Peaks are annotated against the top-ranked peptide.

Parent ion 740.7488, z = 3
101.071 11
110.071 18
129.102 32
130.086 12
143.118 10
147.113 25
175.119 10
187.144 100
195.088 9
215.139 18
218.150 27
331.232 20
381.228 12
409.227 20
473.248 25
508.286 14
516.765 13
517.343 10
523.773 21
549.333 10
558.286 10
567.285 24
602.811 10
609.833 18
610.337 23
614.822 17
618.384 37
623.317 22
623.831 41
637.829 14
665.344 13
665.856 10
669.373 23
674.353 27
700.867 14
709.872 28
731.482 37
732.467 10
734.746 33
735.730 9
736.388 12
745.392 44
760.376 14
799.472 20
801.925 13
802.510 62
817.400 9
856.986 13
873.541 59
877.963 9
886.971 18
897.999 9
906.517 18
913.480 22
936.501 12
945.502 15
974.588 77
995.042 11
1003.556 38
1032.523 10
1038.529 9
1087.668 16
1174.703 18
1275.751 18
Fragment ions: 110.071 imm(H), 129.102 y1-H2O, 130.086 y1-NH3, 147.113 y1, 187.144 a2, 195.088 int. GH, 215.139 b2, 218.150 y2, 331.232 y3, 381.228 a4, 409.227 b4, 473.248 b9²⁺, 508.286 b5, 517.343 y5, 523.773 b10²⁺, 558.286 b11-H2O²⁺, 567.285 b11²⁺, 614.822 b12-H2O²⁺, 618.384 y6, 623.317 b6, 623.831 b12²⁺, 665.344 b13-H2O²⁺, 669.373 y20³⁺, 674.353 b13²⁺, 700.867 b14-H2O²⁺, 709.872 b14²⁺, 734.746 parent-H2O³⁺, 736.388 b15-H2O²⁺, 745.392 b15²⁺, 760.376 b7, 799.472 y16²⁺, 801.925 b16²⁺, 802.510 y8, 817.400 b8, 856.986 y17²⁺, 873.541 y9, 886.971 b18-H2O²⁺, 897.999 y18-NH3²⁺, 906.517 y18²⁺, 936.501 b19-H2O²⁺, 945.502 b9, 974.588 y10, 995.042 y20-NH3²⁺, 1003.556 y20²⁺, 1087.668 y11, 1174.703 y12, 1275.751 y13
Hits:
1. TIGHVDHGKTSLTAAITSVLAK (high, 99%)
Mods: none
Molecular formula: C97H166N28O31
Calculated monoisotopic mass: 2219.2274 Da
Intensity explained: 83%
Bond coverage: 18 of 21
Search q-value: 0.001
Source protein: Elongation factor Tu (tuf, B2UQY9)
Residues: 17-38
Protein's organism: Akkermansia muciniphila
Precursor neutral mass: 2219.225 Da
Specificity: one end was not made by the enzyme
Order not fixed by the main ion series: T1-I2, G3-H4, S18-V19

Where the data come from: Sampled organism(s): Akkermansia muciniphila ATCC BAA-835. The peptides result from digestion with trypsin. MS/MS on Orbitrap Exploris 480, fragmentation by HCD.